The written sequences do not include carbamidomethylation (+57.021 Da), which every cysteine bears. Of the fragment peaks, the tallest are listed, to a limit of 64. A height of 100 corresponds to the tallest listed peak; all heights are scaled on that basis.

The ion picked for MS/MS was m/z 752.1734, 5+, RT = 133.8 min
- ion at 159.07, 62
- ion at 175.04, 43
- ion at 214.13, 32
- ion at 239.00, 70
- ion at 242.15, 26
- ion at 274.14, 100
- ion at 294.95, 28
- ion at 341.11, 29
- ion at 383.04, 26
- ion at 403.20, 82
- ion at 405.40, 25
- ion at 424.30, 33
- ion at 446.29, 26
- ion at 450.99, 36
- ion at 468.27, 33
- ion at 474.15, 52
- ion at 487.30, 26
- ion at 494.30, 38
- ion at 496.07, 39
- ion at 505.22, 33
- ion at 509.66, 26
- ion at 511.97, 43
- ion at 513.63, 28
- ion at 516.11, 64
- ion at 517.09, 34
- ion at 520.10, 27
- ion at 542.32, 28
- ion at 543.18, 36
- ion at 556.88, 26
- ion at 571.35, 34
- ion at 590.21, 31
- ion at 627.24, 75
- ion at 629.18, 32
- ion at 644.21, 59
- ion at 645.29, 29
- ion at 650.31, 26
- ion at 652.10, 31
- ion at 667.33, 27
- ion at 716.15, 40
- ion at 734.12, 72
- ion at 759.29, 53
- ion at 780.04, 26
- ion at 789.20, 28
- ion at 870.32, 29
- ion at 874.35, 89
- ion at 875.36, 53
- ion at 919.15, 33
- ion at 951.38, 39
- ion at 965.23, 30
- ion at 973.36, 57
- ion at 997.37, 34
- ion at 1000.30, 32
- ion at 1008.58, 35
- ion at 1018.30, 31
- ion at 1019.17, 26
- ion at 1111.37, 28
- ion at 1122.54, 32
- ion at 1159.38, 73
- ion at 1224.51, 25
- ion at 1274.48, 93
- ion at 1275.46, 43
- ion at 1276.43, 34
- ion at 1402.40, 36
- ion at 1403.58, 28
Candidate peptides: {"VSFM(ox)HGGTNAIGTSHWSDLVQIKDWVDDQIEVR": "almost certain, 98%"}
Modifications: oxidation on M4
Chemical formula: C165H250N46O53S
Calculated monoisotopic mass: 3755.8002 Da
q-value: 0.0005
Precursor neutral mass: 3755.831 Da
Residues the ladder does not order: V1-N9, I11-H15, W16-D18, L19-K23
Peak labels: 159.07 is Imm-W, 175.04 is y1, 274.14 is y2, 403.20 is y3, 474.15 is b9^2+, 487.30 is y8^2+, 509.66 is b10^2+, 516.11 is y4, 644.21 is y5, 759.29 is y6, 870.32 is y22-H2O^3+ or y22-NH3^3+, 874.35 is y7, 875.36 is y7 isotope, 951.38 is b18^2+, 973.36 is y8, 1000.30 is b10-H2O or b27^3+, 1018.30 is b10, 1122.54 is y18^2+, 1159.38 is y9, 1274.48 is y10, 1275.46 is y10 isotope

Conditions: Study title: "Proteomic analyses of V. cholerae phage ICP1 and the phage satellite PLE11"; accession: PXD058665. Species in the dataset: Vibrio cholerae O1 biovar El Tor str. N16961 and Vibrio phage ICP1_2006_E. Recorded for this sample: strain: ICP1_2006_Dha_E deltaCRISPR deltacas2-3; material: purified ICP1 virions; genotype: PLE-negative host; treatment: infection with ICP1_2006_Dha_E deltaCRISPR deltacas2-3 at MOI 2.5. The sample was digested using trypsin. MS2 spectra: HCD, acquired on Orbitrap Fusion Lumos. MS2 resolution: low (0.5 m/z tolerance).